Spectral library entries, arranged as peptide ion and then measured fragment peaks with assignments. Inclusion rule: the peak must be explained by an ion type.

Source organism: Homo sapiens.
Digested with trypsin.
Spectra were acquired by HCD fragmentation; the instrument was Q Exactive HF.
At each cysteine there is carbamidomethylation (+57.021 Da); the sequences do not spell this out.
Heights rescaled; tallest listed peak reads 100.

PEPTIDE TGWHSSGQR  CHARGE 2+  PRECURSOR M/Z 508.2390
110.072|100 "Imm-H"
534.263|67 "y5"
159.091|61 "Imm-W"
336.164|51 "y6^2"
175.119|41 "y1"
671.322|41 "y6"
447.232|15 "y4"
499.232|14 "prec-H2O^2"
327.163|14 "y6-H2O^2"
158.092|12 "y1-NH3"
457.711|12 "y8^2"
429.201|11 "y7^2"
159.076|9 "b2"
448.711|8 "y8-H2O^2"
420.690|8 "y7-NH3^2"
482.211|7 "b4"
Assignment confidence: confident

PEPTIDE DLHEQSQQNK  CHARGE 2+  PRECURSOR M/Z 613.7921
499.736|100 "y8^2"
129.102|90 "y1-H2O"
110.072|83 "Imm-H"
366.177|65 "b3"
861.407|52 "y7"
147.113|39 "y1"
261.156|35 "y2"
201.123|35 "a2"
495.220|28 "b4"
604.306|23 "y5"
732.366|22 "y6"
623.277|22 "b5"
605.284|22 "prec-NH3^2"
244.130|20 "y2-NH3"
348.166|19 "b3-H2O"
267.109|17 "internal HE"
130.086|16 "y1-NH3"
556.280|15 "y9^2"
715.343|13 "y6-NH3"
491.225|13 "y8-NH3^2"
966.430|13 "b8"
101.072|12 "Imm-Q"
838.370|11 "b7"
372.190|11 "y3-NH3"
710.311|11 "b6"
604.792|10 "prec-H2O^2"
389.214|10 "y3"
251.150|10 "internal LH"
595.280|9 "a5"
843.399|8 "y7-H2O"
820.357|8 "b7-H2O"
395.167|8 "internal HEQ"
467.225|8 "a4"
844.384|7 "y7-NH3"
692.296|6 "b6-H2O"
239.114|6 "internal HE-CO"
Assignment confidence: confident

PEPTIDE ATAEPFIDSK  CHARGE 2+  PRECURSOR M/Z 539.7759
173.092|100 "b2"
706.376|82 "y6"
145.097|73 "a2"
129.102|65 "y1-H2O"
226.118|58 "b3-H2O"
155.081|49 "b2-H2O"
147.113|39 "y1"
120.081|37 "Imm-F"
234.145|27 "y2"
130.086|26 "y1-NH3"
473.238|22 "internal PFID"
906.459|22 "y8"
349.171|20 "y3"
102.055|19 "Imm-E"
244.130|14 "b3"
353.692|14 "y6^2"
462.253|11 "y4"
609.323|9 "y5"
Assignment confidence: confident